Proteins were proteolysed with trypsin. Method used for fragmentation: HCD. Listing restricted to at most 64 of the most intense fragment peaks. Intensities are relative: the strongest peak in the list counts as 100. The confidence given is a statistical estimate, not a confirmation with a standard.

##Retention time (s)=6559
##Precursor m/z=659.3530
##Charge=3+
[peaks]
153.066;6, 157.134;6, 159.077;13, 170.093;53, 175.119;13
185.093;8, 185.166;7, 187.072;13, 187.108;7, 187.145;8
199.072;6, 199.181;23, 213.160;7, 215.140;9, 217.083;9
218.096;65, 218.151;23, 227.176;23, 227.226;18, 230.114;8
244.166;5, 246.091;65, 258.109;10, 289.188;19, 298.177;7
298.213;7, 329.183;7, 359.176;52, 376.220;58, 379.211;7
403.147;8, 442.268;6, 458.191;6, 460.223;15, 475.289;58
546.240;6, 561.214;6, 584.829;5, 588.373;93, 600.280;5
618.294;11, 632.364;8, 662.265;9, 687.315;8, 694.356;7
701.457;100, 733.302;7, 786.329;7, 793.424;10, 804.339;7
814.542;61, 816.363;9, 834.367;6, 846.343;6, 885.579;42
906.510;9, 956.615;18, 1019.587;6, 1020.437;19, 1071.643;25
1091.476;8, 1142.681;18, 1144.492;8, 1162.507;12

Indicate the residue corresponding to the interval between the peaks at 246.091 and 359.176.
The gap is 113.085, which matches leucine or isoleucine (L/I), residue mass 113.084.

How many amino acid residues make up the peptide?
It contains 20 residues.

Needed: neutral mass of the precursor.
1975.037 Da, from (m/z − 1.00728) × 3.

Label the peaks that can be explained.
218.15 = y2 +AK; 289.19 = y3 +A; 376.22 = y4 +S; 475.29 = y5 +V; 588.37 = y6 +I; 701.46 = y7 +L; 814.54 = y8 +L; 885.58 = y9 +A; 956.62 = y10 +A; 1071.64 = y11 +D; 1142.68 = y12 +A; 246.09 = b2 +NM; 359.18 = b3 +I; 460.22 = b4 +T; 618.29 = b6 +GT; 834.37 = b8 +SQ[Deamidated]; 1020.44 = b10 +AD; 1091.48 = b11 +A; 1162.51 = b12 +A; 600.28 = b6-18; 687.32 = b7-18; 816.36 = b8-18; 1144.49 = b12-18; 218.10 = a2; 159.08 = TG internal; 185.17 = IV-28 internal; 187.07 = AD internal; 187.11 = VS internal; 187.15 = IT-28 internal; 199.07 = SQ[Deamidated]-18 internal; 199.18 = LL-28 internal; 213.16 = IV internal; 215.14 = IT internal; 217.08 = SQ[Deamidated] internal; 227.18 = LL internal; 230.11 = SAA internal; 258.11 = ADA internal; 298.21 = ALL internal; 329.18 = VSAA internal; 403.15 = SQ[Deamidated]AD internal

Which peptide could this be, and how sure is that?
NMITGTSQ[Deamidated]ADAALLIVSAAK
Posterior probability: 98%

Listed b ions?
b2, b3, b4, b6, b8, b10, b11 and b12.

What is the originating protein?
Elongation factor 1-alpha (eef1a1l3, Q7ZWA1), residues 126 to 145.